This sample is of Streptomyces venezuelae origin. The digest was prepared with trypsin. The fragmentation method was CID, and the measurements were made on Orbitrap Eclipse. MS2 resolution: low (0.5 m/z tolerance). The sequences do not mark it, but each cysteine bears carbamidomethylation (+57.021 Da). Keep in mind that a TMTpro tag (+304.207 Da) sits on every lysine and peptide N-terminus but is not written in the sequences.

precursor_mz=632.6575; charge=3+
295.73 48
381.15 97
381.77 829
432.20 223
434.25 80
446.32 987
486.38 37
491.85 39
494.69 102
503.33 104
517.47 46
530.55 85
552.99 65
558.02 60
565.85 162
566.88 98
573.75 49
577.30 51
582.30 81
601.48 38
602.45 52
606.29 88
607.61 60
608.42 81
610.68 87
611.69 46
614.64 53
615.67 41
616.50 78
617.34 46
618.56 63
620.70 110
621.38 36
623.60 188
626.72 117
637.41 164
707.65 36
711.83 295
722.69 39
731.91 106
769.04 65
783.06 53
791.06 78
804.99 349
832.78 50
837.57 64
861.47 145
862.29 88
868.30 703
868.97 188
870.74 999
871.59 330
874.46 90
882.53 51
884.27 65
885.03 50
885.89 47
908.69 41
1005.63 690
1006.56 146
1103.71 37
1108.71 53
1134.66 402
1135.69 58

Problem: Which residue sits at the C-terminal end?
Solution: Arginine, R.

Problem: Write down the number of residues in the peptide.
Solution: Length: 13 residues.

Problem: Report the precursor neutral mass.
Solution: First m/z − 1.00728, then × 3: 1894.951 Da.

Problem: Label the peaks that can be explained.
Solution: 446.32 is b5++ | 381.77 is b4++ | 1005.63 is y8 | 1134.66 is y9 | 804.99 is b11++ | 711.83 is b10++ | 637.41 is y4 | 565.85 is b8++ | 1006.56 is y8 isotope | 861.47 is b12++ | 626.72 is p-H2O+++ | 731.91 is y12++ | 503.33 is y8++ | 874.46 is b5-NH3 | 530.55 is b7++ | 434.25 is b1 | 837.57 is y6 | 1135.69 is y9 isotope | 295.73 is b2++ | 908.69 is y7

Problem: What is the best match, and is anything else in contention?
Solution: {"ERGDEPAAEYWLR": 0.99}

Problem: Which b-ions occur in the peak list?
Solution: b1, b2, b4, b5, b7, b8, b10, b11 and b12.

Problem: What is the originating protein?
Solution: Sel1 repeat family protein (DEJ46_13045, A0A5P2APJ7), residues 146 to 158; number of other genes with the same peptide: 4.

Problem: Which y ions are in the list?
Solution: y4, y6, y7, y8, y9 and y12.

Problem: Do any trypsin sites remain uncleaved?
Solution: 1 skipped, after R2.